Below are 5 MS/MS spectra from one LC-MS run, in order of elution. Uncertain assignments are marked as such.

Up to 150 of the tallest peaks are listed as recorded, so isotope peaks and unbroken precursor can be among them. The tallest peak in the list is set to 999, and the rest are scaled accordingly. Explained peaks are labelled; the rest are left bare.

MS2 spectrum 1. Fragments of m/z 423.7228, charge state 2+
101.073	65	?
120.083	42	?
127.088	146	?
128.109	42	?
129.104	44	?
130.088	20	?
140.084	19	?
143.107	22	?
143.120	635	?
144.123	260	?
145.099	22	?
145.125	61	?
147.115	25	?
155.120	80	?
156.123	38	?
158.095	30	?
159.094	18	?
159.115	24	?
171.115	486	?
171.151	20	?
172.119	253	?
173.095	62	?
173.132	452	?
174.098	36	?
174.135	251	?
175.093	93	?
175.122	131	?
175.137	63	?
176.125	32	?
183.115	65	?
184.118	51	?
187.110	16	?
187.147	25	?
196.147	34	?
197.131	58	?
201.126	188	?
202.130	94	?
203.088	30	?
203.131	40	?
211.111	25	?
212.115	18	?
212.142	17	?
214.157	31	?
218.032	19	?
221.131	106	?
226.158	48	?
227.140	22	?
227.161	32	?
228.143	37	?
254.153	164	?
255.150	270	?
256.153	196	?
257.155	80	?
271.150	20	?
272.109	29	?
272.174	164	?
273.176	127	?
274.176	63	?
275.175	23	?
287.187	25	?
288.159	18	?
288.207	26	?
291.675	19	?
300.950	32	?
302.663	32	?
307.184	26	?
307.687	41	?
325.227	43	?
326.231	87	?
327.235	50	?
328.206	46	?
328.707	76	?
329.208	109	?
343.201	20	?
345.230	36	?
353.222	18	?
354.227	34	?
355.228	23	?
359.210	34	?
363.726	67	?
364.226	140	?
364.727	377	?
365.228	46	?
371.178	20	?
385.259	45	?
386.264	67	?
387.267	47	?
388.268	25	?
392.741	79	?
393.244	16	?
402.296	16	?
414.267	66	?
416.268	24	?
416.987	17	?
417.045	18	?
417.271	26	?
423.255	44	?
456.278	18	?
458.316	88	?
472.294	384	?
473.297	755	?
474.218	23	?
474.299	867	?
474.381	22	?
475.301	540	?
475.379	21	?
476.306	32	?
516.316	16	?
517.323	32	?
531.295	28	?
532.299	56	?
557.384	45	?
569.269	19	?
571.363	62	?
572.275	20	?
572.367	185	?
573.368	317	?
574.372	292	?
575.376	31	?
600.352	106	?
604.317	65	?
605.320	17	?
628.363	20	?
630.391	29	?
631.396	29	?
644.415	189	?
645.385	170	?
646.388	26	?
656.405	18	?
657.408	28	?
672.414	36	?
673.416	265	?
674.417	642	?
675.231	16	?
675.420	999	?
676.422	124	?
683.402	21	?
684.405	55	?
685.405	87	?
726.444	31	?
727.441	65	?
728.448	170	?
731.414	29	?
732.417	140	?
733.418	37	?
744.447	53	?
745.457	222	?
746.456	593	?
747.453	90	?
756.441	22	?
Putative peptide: none found

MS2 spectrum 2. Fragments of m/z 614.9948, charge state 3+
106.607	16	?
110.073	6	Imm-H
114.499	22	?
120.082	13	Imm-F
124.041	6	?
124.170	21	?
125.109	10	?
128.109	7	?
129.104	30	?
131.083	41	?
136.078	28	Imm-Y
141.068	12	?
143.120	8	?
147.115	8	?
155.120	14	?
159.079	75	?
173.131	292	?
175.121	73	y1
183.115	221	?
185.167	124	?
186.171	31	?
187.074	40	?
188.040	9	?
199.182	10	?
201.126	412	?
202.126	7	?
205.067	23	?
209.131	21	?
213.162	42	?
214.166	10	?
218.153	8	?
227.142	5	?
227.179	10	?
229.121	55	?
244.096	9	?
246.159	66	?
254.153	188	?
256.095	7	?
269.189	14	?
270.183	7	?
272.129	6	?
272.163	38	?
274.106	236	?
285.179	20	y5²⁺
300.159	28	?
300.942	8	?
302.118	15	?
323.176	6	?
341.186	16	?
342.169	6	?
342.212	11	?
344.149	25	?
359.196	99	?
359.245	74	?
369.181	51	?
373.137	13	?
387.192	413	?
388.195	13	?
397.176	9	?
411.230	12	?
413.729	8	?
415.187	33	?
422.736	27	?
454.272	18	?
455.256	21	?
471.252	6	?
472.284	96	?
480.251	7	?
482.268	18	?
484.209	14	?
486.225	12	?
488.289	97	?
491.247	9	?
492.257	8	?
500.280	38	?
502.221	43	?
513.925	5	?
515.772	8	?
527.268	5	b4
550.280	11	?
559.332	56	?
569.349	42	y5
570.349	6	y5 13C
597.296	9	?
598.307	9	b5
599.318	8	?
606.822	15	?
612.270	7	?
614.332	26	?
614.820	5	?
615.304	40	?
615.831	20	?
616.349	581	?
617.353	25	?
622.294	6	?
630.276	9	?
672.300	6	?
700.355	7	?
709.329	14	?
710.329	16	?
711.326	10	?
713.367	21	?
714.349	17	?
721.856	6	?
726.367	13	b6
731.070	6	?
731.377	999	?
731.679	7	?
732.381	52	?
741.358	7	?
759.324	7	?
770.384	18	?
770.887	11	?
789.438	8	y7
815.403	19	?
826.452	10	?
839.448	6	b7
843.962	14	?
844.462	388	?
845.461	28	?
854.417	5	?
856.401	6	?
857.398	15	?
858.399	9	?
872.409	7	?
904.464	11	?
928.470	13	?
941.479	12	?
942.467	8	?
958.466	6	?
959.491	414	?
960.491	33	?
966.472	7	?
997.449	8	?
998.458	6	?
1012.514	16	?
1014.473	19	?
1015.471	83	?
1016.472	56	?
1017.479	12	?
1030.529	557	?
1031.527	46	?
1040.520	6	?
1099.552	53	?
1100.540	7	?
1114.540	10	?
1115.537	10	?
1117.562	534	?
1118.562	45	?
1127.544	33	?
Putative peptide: FIHEAQITNGYPPTVR
Probability correct: 0.25
Further peaks fit a co-eluting peptide: ISADIDGAELAR (2+, m/z 615.83): b2 201.126, y2 246.159, b3 272.163, y3 359.245, b4 387.192, y4 488.289, b5 500.280, b6 615.304, y6 616.349, y7 731.377, y8 844.462, b9 872.409, y9 959.491, y10 1030.529, y11 1117.562

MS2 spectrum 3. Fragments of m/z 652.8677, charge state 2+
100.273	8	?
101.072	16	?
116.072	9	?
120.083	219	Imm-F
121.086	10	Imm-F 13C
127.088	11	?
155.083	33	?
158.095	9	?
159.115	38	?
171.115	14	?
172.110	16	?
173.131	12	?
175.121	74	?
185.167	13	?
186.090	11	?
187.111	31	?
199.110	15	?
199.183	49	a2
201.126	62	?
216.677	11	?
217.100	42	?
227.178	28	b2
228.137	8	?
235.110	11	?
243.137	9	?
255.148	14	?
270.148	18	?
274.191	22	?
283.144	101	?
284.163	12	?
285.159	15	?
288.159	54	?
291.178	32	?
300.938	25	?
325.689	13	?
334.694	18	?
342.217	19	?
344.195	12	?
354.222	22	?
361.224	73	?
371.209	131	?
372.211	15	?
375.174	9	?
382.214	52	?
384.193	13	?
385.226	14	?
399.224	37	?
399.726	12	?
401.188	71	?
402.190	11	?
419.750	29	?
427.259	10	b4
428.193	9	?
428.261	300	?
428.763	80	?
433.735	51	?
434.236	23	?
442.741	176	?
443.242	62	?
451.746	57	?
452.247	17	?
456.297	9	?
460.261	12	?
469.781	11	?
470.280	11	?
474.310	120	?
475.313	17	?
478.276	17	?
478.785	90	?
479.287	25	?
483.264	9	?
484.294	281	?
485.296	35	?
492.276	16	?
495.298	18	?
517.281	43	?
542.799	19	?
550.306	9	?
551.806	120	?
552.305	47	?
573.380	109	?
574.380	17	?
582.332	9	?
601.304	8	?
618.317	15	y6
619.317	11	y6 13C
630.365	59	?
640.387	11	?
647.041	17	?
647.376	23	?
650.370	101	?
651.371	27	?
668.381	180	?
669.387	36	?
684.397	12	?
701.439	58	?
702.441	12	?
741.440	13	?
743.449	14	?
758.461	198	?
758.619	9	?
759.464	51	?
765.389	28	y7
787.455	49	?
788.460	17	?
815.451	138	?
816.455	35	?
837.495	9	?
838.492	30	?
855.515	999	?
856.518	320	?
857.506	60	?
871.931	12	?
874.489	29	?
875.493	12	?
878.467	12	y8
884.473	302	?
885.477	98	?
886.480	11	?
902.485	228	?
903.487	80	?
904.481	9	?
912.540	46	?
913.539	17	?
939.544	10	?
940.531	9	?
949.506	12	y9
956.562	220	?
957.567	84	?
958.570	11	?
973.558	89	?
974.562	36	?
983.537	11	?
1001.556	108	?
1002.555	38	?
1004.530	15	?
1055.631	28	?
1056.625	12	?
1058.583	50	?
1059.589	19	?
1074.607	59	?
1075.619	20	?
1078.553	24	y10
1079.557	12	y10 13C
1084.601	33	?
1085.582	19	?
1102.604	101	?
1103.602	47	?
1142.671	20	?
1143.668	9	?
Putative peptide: ILEAIFGEGEVK
Probability correct: 0.60
Further peaks fit a co-eluting peptide: RVDIPSFSVTPGQVISVR (3+, m/z 653.04): y1 175.121, y2 274.191, y3 361.224, b3 371.209, y4 474.310, b4 484.294, y5 573.380, b6 668.381, y6 701.439, y7 758.461, b7 815.451, y8 855.515, b8 902.485, y9 956.562, b9 1001.556, y10 1055.631, b10 1102.604, y11 1142.671

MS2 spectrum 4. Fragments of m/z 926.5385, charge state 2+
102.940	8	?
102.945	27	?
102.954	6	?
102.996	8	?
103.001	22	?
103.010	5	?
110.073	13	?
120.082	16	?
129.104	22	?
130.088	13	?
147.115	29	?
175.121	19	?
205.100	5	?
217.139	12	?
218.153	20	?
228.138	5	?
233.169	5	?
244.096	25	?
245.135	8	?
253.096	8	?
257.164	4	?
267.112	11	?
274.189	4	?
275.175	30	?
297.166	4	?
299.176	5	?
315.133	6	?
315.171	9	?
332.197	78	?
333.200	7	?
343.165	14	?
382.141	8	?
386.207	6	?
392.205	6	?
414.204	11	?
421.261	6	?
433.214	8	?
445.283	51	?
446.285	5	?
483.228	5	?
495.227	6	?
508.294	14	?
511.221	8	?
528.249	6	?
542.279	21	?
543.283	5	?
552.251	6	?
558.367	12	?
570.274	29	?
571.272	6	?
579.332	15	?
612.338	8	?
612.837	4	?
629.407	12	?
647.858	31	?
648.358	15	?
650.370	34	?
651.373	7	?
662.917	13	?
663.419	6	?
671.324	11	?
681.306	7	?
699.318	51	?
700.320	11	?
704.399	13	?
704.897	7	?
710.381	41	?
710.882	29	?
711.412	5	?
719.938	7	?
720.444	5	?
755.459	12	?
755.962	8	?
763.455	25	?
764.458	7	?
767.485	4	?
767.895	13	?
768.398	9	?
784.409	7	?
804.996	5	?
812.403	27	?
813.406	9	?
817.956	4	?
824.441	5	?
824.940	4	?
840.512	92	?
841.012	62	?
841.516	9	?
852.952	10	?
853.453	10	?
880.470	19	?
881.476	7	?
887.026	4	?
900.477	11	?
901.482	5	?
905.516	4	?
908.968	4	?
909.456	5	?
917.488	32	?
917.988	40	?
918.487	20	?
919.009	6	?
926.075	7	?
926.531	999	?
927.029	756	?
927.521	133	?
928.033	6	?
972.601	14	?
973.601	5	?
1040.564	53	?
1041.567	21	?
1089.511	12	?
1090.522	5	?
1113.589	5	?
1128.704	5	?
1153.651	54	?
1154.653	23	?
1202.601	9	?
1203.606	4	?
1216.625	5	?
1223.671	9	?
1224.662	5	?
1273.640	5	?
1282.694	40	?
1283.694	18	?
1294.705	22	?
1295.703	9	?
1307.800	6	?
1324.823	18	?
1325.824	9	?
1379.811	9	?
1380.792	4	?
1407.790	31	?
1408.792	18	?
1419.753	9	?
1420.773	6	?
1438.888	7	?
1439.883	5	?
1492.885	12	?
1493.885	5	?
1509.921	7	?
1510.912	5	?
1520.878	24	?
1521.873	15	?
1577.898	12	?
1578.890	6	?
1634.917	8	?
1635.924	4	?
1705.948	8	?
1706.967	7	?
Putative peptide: none found

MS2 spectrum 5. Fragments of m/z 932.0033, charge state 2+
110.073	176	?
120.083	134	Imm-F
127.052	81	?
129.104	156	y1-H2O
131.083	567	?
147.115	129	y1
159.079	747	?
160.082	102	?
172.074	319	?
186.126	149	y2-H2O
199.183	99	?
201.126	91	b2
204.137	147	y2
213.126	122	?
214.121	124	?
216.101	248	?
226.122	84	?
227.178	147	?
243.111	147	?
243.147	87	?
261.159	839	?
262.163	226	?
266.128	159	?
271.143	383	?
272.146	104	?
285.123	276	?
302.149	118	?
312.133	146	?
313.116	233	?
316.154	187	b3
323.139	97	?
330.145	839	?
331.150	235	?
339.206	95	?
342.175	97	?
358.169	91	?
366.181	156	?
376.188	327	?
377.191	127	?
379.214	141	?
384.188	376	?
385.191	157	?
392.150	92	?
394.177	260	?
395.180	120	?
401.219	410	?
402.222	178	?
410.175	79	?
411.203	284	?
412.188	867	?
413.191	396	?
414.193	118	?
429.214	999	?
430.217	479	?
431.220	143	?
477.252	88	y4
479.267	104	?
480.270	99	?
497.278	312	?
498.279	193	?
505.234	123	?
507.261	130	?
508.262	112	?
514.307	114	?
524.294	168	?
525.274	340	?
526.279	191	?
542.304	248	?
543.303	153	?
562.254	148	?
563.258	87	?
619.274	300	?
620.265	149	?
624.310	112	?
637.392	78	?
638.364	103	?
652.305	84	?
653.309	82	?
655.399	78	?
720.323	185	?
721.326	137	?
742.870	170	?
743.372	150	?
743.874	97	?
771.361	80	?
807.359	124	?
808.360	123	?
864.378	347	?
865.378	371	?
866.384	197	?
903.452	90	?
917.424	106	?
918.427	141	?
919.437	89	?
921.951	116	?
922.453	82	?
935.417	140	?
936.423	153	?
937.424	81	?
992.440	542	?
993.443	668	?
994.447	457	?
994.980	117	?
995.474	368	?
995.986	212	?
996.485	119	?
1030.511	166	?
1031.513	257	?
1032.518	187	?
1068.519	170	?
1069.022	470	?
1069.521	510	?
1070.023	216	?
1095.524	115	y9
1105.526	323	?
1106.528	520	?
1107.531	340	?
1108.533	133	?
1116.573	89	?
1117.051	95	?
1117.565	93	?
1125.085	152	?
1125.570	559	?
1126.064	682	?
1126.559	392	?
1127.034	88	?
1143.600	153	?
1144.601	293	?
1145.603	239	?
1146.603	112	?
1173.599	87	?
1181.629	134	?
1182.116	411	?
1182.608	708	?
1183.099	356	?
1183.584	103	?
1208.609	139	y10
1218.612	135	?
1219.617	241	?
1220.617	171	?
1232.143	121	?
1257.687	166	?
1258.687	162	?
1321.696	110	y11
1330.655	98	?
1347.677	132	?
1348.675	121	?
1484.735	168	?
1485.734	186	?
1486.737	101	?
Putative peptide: TVDLLLIDDIQFWSGK
Probability correct: 0.80
Further peaks fit a co-eluting peptide: SAGNVILFFDEIHQILGAGSTGGEDGGK (3+, m/z 930.47): b2 159.079, b3 216.101, y3 261.159, b4 330.145, y4 376.188, b5 429.214, y5 505.234, b6 542.304, y6 562.254, y7 619.274, y8 720.323, y9 807.359, y10 864.378, y11 935.417, y12 992.440, y13 1105.526, y14 1218.612

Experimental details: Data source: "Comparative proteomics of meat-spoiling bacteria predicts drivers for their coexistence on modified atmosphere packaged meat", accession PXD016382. Sample conditions: material: bacterial cells; medium: meat simulation medium; time: exponential growth phase. The proteins underwent trypsin digestion. Precursors were fragmented using HCD; instrument: Q Exactive HF-X.